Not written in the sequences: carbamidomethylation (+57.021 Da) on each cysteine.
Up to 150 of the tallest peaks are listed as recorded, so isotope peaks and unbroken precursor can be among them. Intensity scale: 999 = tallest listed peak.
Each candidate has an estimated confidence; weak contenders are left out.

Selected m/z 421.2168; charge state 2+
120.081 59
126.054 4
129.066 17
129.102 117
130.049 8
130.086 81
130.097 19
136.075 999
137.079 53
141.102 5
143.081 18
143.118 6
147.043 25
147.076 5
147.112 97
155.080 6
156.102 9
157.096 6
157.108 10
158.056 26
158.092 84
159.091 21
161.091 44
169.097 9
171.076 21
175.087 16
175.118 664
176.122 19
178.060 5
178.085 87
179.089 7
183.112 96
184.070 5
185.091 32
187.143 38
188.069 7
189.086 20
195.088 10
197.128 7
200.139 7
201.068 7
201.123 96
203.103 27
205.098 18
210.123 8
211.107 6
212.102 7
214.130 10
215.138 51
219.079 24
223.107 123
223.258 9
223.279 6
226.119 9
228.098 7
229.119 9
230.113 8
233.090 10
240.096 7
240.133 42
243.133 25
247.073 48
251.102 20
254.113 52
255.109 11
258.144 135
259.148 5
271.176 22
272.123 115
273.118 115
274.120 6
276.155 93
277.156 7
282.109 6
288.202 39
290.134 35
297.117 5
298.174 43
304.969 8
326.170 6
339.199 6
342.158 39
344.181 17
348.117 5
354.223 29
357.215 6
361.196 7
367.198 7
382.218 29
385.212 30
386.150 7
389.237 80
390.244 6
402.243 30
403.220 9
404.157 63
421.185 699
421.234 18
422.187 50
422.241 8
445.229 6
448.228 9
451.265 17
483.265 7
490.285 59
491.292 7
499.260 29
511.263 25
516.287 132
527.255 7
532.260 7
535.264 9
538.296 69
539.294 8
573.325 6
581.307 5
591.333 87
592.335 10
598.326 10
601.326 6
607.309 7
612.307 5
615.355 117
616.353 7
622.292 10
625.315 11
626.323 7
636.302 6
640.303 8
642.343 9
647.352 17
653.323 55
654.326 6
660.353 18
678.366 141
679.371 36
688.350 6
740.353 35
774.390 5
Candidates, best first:
#1 YSTTLEK (confident)
Modifications: none; Intensity explained: 38%; Bonds covered: 6 of 6; Protein match: Spliceosome associated factor 3, U4/U6 recycling protein (Sart3, Q9JLI8); Species: Mus musculus; Neutral mass: 840.419 Da
Explained peaks:
129.102 y1-H2O
130.086 y1-NH3
136.075 imm(Y)
137.079 imm(Y) isotope
147.112 y1
223.107 a2
233.090 b2-H2O
251.102 b2
258.144 y2-H2O
259.148 y2-H2O isotope
272.123 internal STT-H2O
276.155 y2
277.156 y2 isotope
290.134 internal STT
326.170 internal TLE-H2O
344.181 internal TLE
389.237 y3
390.244 y3 isotope
403.220 internal STTL
445.229 internal TTLE
490.285 y4
491.292 y4 isotope
573.325 y5-H2O
591.333 y5
592.335 y5 isotope
660.353 y6-H2O
678.366 y6
679.371 y6 isotope

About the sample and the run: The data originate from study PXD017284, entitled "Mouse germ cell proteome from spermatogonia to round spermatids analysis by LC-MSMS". Biological source: Mus musculus. Sample conditions: material: male germ cells; fraction: fraction 1. The proteins had been digested by trypsin. Tandem mass spectra were obtained on Q Exactive HF by means of HCD fragmentation.